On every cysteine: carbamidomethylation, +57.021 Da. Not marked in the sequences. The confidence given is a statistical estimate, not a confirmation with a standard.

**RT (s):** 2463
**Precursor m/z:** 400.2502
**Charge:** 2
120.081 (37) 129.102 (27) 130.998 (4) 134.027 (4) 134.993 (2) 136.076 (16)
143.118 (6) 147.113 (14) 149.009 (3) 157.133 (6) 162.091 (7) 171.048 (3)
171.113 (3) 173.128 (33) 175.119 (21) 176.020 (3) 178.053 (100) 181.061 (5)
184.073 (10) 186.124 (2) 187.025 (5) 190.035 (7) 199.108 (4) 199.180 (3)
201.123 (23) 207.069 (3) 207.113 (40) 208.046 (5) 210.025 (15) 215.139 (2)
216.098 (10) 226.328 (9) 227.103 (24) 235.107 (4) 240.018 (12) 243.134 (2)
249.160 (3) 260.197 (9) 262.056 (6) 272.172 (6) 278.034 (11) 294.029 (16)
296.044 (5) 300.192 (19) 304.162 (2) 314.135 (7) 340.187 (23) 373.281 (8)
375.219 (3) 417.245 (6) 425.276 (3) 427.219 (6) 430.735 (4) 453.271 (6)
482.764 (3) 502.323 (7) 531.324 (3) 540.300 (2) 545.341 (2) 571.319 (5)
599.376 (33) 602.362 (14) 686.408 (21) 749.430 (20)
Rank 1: ISPEILK, 70%; or LSPELLK, 30%
The I/L forms fit the peaks equally well.
Neutral mass: 798.486 Da
Matched peaks for the first candidate:
- 129.102: y1-H2O
- 147.113: y1
- 173.128: a2
- 201.123: b2
- 260.197: y2
- 300.192: y5++
- 314.135: SPE internal
- 340.187: PEI internal
- 373.281: y3
- 427.219: b4
- 453.271: PEIL internal
- 502.323: y4
- 540.300: b5
- 599.376: y5
- 686.408: y6
Looks chimeric with: SFSQFGKLER (3+), giving y1 175.119, b2 235.107, y2 304.162, y3 417.245, y4 545.341, y5 602.362, y6 749.430

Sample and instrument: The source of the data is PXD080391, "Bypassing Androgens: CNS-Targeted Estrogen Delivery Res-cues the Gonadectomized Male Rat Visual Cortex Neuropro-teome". The sample derives from Rattus norvegicus. The proteins had been digested by trypsin. Instrument | Orbitrap Exploris 480.